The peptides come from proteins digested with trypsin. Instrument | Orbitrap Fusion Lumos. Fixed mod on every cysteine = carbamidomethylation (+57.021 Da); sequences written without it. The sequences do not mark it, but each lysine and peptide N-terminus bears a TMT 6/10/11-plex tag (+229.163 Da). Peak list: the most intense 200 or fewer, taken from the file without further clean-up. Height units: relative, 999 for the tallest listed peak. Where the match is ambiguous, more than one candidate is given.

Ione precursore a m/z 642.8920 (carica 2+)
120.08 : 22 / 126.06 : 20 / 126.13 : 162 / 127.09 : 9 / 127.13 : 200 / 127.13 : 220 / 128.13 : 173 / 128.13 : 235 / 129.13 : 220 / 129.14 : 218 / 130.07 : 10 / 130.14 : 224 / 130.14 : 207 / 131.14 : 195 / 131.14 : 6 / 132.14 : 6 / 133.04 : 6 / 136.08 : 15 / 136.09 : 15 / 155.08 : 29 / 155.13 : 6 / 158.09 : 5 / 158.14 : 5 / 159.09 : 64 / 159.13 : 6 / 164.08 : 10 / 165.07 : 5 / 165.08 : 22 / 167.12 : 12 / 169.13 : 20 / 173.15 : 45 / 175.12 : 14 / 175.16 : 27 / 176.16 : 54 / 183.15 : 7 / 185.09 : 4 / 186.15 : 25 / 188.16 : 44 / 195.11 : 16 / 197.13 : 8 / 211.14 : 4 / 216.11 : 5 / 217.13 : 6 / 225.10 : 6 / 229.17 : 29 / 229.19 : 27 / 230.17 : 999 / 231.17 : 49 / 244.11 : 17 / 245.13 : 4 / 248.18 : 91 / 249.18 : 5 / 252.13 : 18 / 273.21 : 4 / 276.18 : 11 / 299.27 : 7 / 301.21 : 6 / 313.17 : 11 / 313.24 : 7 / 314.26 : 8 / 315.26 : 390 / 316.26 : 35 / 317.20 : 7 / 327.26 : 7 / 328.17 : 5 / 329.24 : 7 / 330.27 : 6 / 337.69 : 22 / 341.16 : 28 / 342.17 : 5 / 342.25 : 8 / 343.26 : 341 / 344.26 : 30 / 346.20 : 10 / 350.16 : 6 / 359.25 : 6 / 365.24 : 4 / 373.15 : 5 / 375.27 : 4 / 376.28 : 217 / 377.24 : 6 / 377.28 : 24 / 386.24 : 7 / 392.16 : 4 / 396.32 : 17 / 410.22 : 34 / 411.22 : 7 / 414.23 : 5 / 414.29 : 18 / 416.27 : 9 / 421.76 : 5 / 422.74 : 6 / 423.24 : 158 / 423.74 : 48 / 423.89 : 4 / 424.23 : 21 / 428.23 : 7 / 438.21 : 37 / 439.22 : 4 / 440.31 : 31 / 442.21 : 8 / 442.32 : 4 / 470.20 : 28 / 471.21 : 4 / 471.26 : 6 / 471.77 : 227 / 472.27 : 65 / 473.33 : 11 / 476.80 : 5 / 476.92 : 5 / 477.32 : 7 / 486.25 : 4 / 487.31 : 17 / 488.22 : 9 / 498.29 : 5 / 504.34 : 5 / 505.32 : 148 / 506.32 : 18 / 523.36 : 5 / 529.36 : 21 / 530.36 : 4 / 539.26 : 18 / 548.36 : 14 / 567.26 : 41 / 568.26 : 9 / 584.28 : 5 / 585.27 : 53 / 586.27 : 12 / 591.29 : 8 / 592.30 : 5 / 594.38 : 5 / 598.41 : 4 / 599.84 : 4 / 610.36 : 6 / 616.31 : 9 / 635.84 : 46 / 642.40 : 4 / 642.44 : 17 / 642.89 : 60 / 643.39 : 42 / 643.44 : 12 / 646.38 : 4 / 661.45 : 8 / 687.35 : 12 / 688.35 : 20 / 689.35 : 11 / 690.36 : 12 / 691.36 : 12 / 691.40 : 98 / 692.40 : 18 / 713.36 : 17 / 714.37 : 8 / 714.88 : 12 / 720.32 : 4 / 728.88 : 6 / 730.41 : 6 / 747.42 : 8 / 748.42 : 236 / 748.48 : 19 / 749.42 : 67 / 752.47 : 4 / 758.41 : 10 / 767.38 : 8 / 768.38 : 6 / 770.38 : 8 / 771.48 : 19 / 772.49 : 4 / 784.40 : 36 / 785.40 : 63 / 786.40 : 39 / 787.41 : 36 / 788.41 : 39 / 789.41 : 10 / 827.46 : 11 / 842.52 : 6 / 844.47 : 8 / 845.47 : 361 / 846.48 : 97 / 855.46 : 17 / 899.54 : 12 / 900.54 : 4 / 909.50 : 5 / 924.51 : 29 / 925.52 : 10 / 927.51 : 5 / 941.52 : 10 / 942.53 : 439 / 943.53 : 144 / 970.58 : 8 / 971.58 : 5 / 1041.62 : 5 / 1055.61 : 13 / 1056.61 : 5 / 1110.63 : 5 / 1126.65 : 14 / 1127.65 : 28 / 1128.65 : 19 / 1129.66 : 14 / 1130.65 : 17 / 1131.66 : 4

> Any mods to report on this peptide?
Modifications to report: none.

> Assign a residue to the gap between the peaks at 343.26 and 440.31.
Gap: 97.05 | Match: proline (P) | Residue mass: 97.05

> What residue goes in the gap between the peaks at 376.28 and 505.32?
They sit 129.04 apart, and that matches glutamate (E) (residue mass 129.04).

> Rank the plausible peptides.
1. LPPGWEK | confident, 99%

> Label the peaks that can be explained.
reporter at 126.13 | PG-CO internal at 127.09 | reporter at 127.13 | reporter at 127.13 | reporter at 128.13 | reporter at 128.13 | reporter at 129.13 | reporter at 129.14 | reporter at 130.14 | reporter at 130.14 | reporter at 131.14 | reporter at 131.14 | reporter+i at 132.14 | PG internal at 155.08 | immonium W at 159.09 | PP-CO internal at 167.12 | PP internal at 195.11 | GW-CO internal at 216.11 | cleaved tag at 230.17 | cleaved tag+i at 231.17 | GW internal at 244.11 | PPG internal at 252.13 | a1 at 315.26 | a1+i at 316.26 | PGW internal at 341.16 | PGW internal+i at 342.17 | b1 at 343.26 | b1+i at 344.26 | y1-NH3 at 359.25 | GWE internal at 373.15 | y1 at 376.28 | y1+i at 377.28 | y5-H2O^2 at 414.23 | y5^2 at 423.24 | y5^2+i at 423.74 | PPGW internal at 438.21 | PPGW internal+i at 439.22 | b2 at 440.31 | PGWE internal at 470.20 | PGWE internal+i at 471.21 | y6^2 at 471.77 | y6^2+i at 472.27 | y2-H2O at 487.31 | y2 at 505.32 | y2+i at 506.32 | PPGWE internal at 567.26 | PPGWE internal+i at 568.26 | b4 at 594.38 | prec^2 at 642.89 | prec^2+i at 643.39 | y3 at 691.40 | y3+i at 692.40 | y4-H2O at 730.41 | y4 at 748.42 | y4+i at 749.42 | y5-H2O at 827.46 | y5 at 845.47 | y5+i at 846.48 | b6 at 909.50 | y6-H2O at 924.51 | y6-H2O+i at 925.52 | y6 at 942.53 | y6+i at 943.53

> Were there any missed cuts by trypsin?
Zero missed sites.

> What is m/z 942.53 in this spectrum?
Ion y6 is the peak at m/z 942.53: the last 6 residues (PPGWEK), charge 1+.